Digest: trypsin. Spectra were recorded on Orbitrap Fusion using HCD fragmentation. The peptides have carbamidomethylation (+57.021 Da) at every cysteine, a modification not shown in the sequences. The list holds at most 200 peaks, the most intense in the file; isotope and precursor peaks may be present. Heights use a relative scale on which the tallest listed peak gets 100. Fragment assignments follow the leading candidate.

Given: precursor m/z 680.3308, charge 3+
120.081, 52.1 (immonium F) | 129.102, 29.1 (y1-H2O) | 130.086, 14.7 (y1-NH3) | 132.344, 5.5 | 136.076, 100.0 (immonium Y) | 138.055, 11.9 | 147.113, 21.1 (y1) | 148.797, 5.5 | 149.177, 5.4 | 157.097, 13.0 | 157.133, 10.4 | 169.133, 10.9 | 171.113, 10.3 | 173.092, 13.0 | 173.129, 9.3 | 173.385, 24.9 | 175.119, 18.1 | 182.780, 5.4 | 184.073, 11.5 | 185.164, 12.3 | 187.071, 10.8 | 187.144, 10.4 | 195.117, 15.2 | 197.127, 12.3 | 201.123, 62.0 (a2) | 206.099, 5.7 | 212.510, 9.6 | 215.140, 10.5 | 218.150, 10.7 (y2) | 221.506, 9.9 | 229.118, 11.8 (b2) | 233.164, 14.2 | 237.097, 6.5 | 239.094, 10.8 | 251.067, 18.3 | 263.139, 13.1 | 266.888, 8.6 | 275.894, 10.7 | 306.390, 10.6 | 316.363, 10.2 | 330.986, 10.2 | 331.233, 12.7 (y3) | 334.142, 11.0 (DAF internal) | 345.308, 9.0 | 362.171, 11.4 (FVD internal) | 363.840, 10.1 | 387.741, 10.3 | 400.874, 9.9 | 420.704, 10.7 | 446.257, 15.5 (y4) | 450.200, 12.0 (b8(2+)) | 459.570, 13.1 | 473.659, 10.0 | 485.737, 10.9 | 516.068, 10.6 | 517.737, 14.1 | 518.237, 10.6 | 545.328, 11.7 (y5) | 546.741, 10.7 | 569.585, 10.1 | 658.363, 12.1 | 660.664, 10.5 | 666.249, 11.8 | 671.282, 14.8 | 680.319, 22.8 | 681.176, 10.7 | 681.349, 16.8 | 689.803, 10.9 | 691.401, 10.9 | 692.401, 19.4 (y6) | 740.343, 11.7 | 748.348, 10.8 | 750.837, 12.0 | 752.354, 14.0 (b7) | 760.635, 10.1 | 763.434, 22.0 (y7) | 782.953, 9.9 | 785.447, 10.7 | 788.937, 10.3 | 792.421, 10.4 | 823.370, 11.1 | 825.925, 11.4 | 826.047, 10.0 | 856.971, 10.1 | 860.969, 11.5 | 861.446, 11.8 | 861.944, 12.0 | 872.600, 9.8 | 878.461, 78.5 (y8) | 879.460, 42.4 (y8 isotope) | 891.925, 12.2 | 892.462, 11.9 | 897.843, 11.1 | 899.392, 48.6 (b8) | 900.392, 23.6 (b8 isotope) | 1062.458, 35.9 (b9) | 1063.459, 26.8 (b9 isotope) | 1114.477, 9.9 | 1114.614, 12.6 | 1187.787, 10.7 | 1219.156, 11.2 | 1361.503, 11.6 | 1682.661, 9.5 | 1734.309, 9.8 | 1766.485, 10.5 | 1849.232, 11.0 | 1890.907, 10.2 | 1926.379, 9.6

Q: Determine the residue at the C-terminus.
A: Lysine, symbol K.

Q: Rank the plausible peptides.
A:
1. DLGVHTEM(ox)YVDAFVDIAK, near certain

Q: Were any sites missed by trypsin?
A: There are none.

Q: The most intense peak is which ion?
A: m/z 136.076 is identified as immonium Y, representing the immonium ion of tyrosine.

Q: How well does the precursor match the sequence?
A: The error is -0.6 ppm relative to the theoretical m/z of 680.3312.